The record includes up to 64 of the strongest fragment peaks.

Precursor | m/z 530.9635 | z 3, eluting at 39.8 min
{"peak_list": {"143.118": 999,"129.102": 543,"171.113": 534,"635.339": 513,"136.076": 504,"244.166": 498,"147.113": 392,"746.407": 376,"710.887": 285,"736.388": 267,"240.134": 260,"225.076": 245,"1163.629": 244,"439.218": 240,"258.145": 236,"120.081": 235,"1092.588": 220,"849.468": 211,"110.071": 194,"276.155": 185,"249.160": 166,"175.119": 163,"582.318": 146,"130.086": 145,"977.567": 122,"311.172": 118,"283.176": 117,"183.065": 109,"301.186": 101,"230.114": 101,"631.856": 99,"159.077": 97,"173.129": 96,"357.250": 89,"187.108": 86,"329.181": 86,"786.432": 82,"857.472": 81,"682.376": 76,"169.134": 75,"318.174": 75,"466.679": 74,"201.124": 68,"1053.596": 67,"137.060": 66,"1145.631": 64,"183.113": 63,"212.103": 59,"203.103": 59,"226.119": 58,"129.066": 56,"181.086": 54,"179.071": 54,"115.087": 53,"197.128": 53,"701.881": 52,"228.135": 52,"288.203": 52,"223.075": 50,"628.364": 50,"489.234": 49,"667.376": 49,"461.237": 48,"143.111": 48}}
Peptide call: VAGTVADKLTPVYEK (0.99)
Precursor error: +1.4 ppm
Bond coverage: 14 of 14
Stretches of unproven order: none
Ion assignments:
143.12,a2+
129.10,y1-H2O+
171.11,b2+
635.34,y5+
136.08,Y immonium
147.11,y1+
746.41,y14++
710.89,y13++
736.39,y6+
1163.63,y10+
439.22,y3+
258.15,y2-H2O+
1092.59,y9+
849.47,y7+
276.16,y2+
582.32,y10++
130.09,y1-NH3+
977.57,y8+
311.17,b4-H2O+
301.19,a4+
230.11,AGT internal
631.86,y11++
159.08,GT internal
173.13,TV-CO internal
329.18,b4+
682.38,y12++
169.13,PV-CO internal
318.17,y5++
201.12,TV internal
1053.60,b11+
183.11,TV-H2O internal
212.10,AGT-H2O internal
129.07,AG internal
197.13,PV internal
701.88,y13-H2O++
228.14,b3+
489.23,PVYE internal
461.24,TPVY internal

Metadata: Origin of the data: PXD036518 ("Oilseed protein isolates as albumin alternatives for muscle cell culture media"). Sample conditions: organism: Brassica napus; material: rapeseed protein isolate; extract: alkaline extraction, acid precipitation, soluble at pH 7.2, ultrafiltration 3 kDa. The digestion used trypsin. Recorded with HCD fragmentation (instrument: Orbitrap Exploris 480).